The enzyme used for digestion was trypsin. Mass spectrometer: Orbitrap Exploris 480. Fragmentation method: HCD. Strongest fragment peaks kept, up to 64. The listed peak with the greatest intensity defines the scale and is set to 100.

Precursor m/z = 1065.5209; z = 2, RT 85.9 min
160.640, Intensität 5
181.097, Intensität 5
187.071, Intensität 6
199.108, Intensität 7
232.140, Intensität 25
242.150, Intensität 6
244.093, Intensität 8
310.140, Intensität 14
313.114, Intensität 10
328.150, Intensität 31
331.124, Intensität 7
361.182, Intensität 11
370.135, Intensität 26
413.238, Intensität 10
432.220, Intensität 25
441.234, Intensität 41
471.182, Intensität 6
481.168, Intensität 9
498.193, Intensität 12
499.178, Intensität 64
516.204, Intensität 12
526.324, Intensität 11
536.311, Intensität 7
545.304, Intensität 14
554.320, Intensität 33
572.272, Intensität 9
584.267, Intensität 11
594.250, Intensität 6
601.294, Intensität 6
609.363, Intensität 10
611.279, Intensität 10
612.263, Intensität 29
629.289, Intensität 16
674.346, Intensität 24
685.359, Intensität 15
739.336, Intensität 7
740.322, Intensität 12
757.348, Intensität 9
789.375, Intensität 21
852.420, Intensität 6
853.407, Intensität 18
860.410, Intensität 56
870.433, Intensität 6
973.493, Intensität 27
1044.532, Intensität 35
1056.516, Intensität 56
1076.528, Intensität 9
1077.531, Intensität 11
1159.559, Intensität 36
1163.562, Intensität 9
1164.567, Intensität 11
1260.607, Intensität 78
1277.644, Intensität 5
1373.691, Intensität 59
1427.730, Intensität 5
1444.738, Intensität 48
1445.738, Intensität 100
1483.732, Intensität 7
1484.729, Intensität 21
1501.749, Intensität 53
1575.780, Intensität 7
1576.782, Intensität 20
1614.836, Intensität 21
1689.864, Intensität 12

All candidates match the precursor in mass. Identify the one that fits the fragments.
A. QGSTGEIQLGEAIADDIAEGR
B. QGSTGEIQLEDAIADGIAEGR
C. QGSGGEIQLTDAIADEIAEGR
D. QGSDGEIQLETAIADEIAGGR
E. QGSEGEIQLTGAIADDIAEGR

Which one? C, QGSGGEIQLTDAIADEIAEGR. b and y ions matched: 5 for A, 4 for B, 18 for C, 1 for D and 4 for E.

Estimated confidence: 99%
Fragment annotation:
int(GE) 187.071
y2 232.140
int(IQ) 242.150
int(GGE) 244.093
b4-NH3 313.114
int(SGGE) 331.124
y3 361.182
b5-NH3 370.135
y4 432.220
b6-H2O 498.193
b6-NH3 499.178
b6 516.204
y5 545.304
a7 601.294
b7-H2O 611.279
b7-NH3 612.263
b7 629.289
y6 674.346
b8-H2O 739.336
b8-NH3 740.322
b8 757.348
y7 789.375
b9-H2O 852.420
b9-NH3 853.407
y8 860.410
b9 870.433
y9 973.493
y10 1044.532
precursor-H2O++ 1056.516
y11 1159.559
y12 1260.607
y13 1373.691
y14-H2O 1483.732
y14-NH3 1484.729
y14 1501.749
y15 1614.836
Likely also present: PTEILMPALSPTMEEGTLAK [z=2] - b2 199.108, b3 328.150, b4 441.234, b5 554.320, b6 685.359, y10 1076.528, y11 1163.562, y14 1444.738, y15 1575.780